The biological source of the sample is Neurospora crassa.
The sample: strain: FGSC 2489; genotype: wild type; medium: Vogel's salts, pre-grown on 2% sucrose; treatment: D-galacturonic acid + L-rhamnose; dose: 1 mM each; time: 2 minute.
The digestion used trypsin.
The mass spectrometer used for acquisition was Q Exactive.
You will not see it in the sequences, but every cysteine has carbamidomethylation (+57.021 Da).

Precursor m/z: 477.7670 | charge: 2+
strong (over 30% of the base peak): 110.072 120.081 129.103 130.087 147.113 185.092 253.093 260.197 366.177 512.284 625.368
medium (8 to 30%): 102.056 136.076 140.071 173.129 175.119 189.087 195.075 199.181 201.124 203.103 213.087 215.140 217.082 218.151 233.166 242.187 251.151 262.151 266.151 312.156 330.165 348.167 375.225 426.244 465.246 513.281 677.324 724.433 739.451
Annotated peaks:
147.113,y1 +K
260.197,y2 +L
375.225,y3 +D
512.284,y4 +H
625.368,y5 +L
724.433,y6 +V
330.165,b3 +ETV
348.167,b6^2 +LHD
129.103,y1-18
130.087,y1-17
242.187,y2-18
213.087,b2-18
312.156,b3-18
677.324,b6-18
102.056,a1
203.103,a2
173.129,int(TV-28)
201.124,int(TV)
251.151,int(LH)
253.093,int(HD)
366.177,int(LHD)
465.246,int(VLHD)
110.072,imm H
First choice: ETVLHDLK
Conf.: 99%
Modified residues: none
Molecular formula: C42H71N11O14
Calculated monoisotopic mass: 953.5182 Da
Mass error: +1.3 ppm
Cleavages seen: 6 of 7
Source protein: PH domain-containing protein (NCU03886, Q7RZE1)
Species: Neurospora crassa
Measured neutral mass: 953.519 Da